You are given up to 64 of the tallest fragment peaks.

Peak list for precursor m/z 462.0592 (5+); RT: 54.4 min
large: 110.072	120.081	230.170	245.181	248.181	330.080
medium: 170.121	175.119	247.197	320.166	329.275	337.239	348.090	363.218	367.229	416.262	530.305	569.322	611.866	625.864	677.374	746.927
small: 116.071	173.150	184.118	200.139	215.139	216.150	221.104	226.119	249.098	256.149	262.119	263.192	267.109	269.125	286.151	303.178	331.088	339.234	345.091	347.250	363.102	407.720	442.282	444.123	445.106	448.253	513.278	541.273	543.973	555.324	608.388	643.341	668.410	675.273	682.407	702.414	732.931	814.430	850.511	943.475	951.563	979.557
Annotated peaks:
y1 175.119
y2 303.178
y3 416.262
y4 530.305
y5 677.374
y6 814.430
y6²⁺ 407.720
y7 943.475
b1 367.229
b1²⁺ 184.118
b3 643.341
b8²⁺ 569.322
b9²⁺ 625.864
b10²⁺ 682.407
b11²⁺ 746.927
b12³⁺ 543.973
y2-NH3 286.151
y4-NH3 513.278
b5-NH3²⁺ 448.253
a1 339.234
int PAG 226.119
int EH-H2O 249.098
int FN 262.119
int EH 267.109
immonium H 110.072
immonium F 120.081
cleaved tag 230.170
Potential peptides:
  [TMT6plex]-HFELRPAGIIEHFNLQR (99%)
Calculated mass: 2305.2647 Da | Mass error: -2.2 ppm | Intensity explained: 49% | Cleavages seen: 11 of 16 | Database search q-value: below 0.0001 | Source protein: S-adenosylmethionine synthase (metK, Q31KC6) | Measured neutral mass: 2305.260 Da | Residues whose order the peaks leave open: F2-E3, L4-G8

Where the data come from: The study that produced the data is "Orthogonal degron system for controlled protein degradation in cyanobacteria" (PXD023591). The sample was taken from Synechococcus elongatus PCC 7942 = FACHB-805. Conditions of this sample: strain: PCC 7942; method: TMT labelling, nanoLC-MS/MS Q Exactive HF-X, HCD DDA; mixed conditions: uninduced, 2 h induced, 4 h induced degron system (3 replicates each). Peptides were generated by digestion with trypsin.